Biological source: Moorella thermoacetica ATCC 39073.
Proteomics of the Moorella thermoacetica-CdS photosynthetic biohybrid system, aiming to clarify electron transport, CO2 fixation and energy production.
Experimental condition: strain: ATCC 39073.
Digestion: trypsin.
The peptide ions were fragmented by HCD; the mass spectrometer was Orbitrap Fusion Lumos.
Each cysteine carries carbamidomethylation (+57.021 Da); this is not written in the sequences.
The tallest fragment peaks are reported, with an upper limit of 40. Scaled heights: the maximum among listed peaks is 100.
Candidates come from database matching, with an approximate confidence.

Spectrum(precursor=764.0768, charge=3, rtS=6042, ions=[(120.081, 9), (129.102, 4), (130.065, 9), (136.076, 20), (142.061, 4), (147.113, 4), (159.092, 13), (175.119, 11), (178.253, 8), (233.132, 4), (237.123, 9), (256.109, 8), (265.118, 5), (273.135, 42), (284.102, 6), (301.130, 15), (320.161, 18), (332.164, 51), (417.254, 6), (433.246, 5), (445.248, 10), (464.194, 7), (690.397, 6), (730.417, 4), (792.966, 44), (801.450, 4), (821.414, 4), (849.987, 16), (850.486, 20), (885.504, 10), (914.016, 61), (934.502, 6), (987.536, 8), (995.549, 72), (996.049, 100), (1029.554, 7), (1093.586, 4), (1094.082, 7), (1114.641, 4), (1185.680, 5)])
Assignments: 175.12 (y1) | 690.40 (y6) | 792.97 (y15^2) | 849.99 (y16^2) | 885.50 (y17^2) | 914.02 (y18^2) | 995.55 (y19^2) | 301.13 (b2) | 464.19 (b3) | 1114.64 (y10-NH3) | 1185.68 (y11-NH3) | 284.10 (b2-NH3) | 273.14 (a2) | 136.08 (imm. Y) | 159.09 (imm. W) | 850.49 (y16^2 13C) | 996.05 (y19^2 13C)
Candidate sequences:
#1 NWYGANPATLAATLRPLAAYR - strong, 90%
Mods: none; Molecular formula: C105H160N30O28; Precursor mass error: +2.9 ppm; Precursor neutral mass: 2289.209 Da; Stretches of unproven order: N1-W2, P7-R15, P16-Y20